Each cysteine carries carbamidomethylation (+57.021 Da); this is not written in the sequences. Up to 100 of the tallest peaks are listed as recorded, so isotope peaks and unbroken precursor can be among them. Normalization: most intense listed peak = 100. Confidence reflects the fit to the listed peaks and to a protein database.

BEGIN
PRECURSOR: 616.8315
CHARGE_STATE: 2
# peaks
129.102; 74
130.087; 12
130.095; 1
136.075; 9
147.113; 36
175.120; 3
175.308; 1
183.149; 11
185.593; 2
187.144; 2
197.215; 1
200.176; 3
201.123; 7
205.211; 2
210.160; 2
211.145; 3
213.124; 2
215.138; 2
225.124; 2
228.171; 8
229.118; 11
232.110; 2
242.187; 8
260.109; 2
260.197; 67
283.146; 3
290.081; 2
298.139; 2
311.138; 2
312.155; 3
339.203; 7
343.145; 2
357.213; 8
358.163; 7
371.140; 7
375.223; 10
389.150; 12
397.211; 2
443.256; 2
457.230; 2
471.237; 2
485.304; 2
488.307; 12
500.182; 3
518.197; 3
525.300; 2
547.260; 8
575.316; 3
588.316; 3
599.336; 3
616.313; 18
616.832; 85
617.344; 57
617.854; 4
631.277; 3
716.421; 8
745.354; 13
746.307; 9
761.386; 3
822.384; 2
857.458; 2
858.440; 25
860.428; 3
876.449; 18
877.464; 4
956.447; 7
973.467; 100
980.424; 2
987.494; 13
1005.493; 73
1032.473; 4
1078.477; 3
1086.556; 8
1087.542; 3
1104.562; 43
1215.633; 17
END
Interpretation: KVECVELDIK
Assignment confidence: near certain
Modified residues: only the fixed ones
Monoisotopic mass: 1231.6482 Da
Share of listed intensity explained: 75%
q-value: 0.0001
Precursor neutral mass: 1231.648 Da
Peak labels:
- 147.113: y(1)
- 260.197: y(2)
- 375.223: y(3)
- 488.307: y(4)
- 716.421: y(6)
- 876.449: y(7)
- 1005.493: y(8)
- 1104.562: y(9)
- 228.171: b(2)
- 357.213: b(3)
- 745.354: b(6)
- 858.440: b(7)
- 973.467: b(8)
- 1086.556: b(9)
- 129.102: y(1)-H2O
- 130.087: y(1)-NH3
- 242.187: y(2)-H2O
- 599.336: y(5)-H2O
- 1087.542: y(9)-NH3
- 210.160: b(2)-H2O
- 211.145: b(2)-NH3
- 339.203: b(3)-H2O
- 956.447: b(8)-NH3
- 200.176: a(2)
- 616.832: p++
- 201.123: int. VE-CO
- 229.118: int. VE
- 290.081: int. EC
- 358.163: int. ELD
- 371.140: int. VEC-H2O
- 389.150: int. VEC
- 457.230: int. VELD

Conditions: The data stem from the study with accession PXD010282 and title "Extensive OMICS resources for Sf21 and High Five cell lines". The study covers Spodoptera frugiperda and Trichoplusia ni. Sample details: strain: High Five; material: cells; extract: tryptic peptides, high pH reversed-phase prefractionated; method: MaxQuant Andromeda peak list, HCD FTMS. Peptides were generated by digestion with trypsin. Multiply charged fragments may be listed at their singly charged m/z, since the data were charge-deconvoluted.